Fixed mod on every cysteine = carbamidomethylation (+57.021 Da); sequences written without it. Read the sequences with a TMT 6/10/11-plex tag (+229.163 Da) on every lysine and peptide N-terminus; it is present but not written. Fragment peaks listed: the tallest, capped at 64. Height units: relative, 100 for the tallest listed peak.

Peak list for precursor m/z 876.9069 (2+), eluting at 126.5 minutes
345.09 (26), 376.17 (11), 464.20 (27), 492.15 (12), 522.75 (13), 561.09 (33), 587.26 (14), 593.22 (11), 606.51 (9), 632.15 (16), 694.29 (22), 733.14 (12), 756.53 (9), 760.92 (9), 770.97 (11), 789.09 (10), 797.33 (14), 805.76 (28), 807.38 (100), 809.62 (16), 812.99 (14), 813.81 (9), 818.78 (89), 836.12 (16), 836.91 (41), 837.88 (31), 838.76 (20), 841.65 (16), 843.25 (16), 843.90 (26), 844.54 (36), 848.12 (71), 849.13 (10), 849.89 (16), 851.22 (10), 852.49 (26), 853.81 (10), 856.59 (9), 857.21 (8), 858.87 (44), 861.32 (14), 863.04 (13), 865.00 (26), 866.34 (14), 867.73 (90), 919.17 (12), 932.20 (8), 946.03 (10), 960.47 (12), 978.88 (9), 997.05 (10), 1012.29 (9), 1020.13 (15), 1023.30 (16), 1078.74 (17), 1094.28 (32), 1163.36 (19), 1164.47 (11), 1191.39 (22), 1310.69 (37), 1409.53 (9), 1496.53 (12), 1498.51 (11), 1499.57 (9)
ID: DFS(+79.97)ATDLTEFAAR, highly likely, 95%
Molecular formula: C71[13C]4H115N17[15N]O28P
Bond coverage: 7 of 12
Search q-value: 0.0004
Protein: 3-ketoacyl-CoA thiolase, mitochondrial (Acaa2, Q8BWT1)
Position in protein: 26-38
Taxon: Mus musculus
Residues whose order the peaks leave open: T5-D6, E9-R13
Peak annotations:
345.09 26 b1
376.17 11 ?
464.20 27 y4 or a2
492.15 12 b2
522.75 13 ?
561.09 33 b3-98
587.26 14 ?
593.22 11 y5
606.51 9 ?
632.15 16 ?
694.29 22 y6
733.14 12 ?
756.53 9 ?
760.92 9 ?
770.97 11 ?
789.09 10 ?
797.33 14 ?
805.76 28 ?
807.38 100 y7
809.62 16 ?
812.99 14 ?
813.81 9 ?
818.78 89 ?
836.12 16 ?
836.91 41 ?
837.88 31 ?
838.76 20 ?
841.65 16 ?
843.25 16 ?
843.90 26 ?
844.54 36 ?
848.12 71 ?
849.13 10 ?
849.89 16 ?
851.22 10 ?
852.49 26 ?
853.81 10 ?
856.59 9 ?
857.21 8 ?
858.87 44 ?
861.32 14 ?
863.04 13 ?
865.00 26 ?
866.34 14 ?
867.73 90 precursor-18^2+
919.17 12 ?
932.20 8 ?
946.03 10 ?
960.47 12 ?
978.88 9 ?
997.05 10 ?
1012.29 9 ?
1020.13 15 ?
1023.30 16 y9
1078.74 17 ?
1094.28 32 y10
1163.36 19 ?
1164.47 11 ?
1191.39 22 ?
1310.69 37 y12-98
1409.53 9 b11-98
1496.53 12 ?
1498.51 11 ?
1499.57 9 ?

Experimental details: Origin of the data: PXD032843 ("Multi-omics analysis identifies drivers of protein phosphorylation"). Sample species: Mus musculus. The sample: strain: Collaborative Cross strains (mixed in multiplex); material: liver; treatment: fasted 6 hours; extract: Fe-NTA phosphopeptide enrichment; multiplexed samples: male and female mice of 58 Collaborative Cross strains plus pooled reference. Proteins were cut into peptides with trypsin. Fragmentation was done with CID. The fragment scans are low resolution (about ±0.5 m/z).